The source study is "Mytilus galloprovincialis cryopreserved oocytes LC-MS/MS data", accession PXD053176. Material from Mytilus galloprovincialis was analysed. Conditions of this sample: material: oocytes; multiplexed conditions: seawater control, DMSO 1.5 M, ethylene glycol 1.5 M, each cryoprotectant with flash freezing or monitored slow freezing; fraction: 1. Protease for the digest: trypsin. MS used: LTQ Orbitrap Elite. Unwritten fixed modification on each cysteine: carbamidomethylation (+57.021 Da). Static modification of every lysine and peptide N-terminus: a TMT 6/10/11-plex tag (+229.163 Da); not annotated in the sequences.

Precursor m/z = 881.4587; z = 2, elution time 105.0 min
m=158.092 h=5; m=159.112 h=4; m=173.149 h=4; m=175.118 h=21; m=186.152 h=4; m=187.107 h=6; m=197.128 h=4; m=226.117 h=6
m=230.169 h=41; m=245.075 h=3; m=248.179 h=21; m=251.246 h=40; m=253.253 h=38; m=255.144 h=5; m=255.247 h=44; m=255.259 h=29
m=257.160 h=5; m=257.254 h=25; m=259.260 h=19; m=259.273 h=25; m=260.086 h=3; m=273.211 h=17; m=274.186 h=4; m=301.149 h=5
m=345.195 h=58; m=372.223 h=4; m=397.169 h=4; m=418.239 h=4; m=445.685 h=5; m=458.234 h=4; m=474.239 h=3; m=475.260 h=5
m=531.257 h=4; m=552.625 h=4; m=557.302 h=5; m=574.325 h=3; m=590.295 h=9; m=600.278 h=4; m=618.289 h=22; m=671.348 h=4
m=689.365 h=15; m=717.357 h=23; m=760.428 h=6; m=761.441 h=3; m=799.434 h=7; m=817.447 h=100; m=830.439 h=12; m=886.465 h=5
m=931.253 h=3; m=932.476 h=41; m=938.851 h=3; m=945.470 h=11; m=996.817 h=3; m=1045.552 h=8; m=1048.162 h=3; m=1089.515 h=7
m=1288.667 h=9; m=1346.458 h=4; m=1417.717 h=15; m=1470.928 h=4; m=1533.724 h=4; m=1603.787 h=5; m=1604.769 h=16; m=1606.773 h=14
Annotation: y1-NH3 158.092, SV-CO internal 159.112, y1 175.118, SV internal 187.107, intact tag 230.169, y2-NH3 257.160, N[Deamidated]GS internal 260.086, y2 274.186, VGGS internal 301.149, b1 345.195, y4 418.239, y5-NH3 458.234, b2 474.239, y5 475.260, b3 531.257, y6-NH3 557.302, y6 574.325, a4 590.295, b4-H2O 600.278, b4 618.289, a5 689.365, b5 717.357, y8 760.428, y9-H2O 799.434, y9 817.447, b6 830.439, y10 932.476, b7 945.470, y11 1045.552, b9 1089.515, y14 1288.667, y15 1417.717
Proposed peptides:
#1 N[Deamidated]EGSVIN[Deamidated]GSVVGGSVR | very strong
Modified residues: deamidation on N1 and deamidation on N7 | Mass error: -4.5 ppm | Explained intensity: 56% | Cleavages seen: 14 of 15 | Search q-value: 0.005 | Order not fixed by the main ion series: G13-S14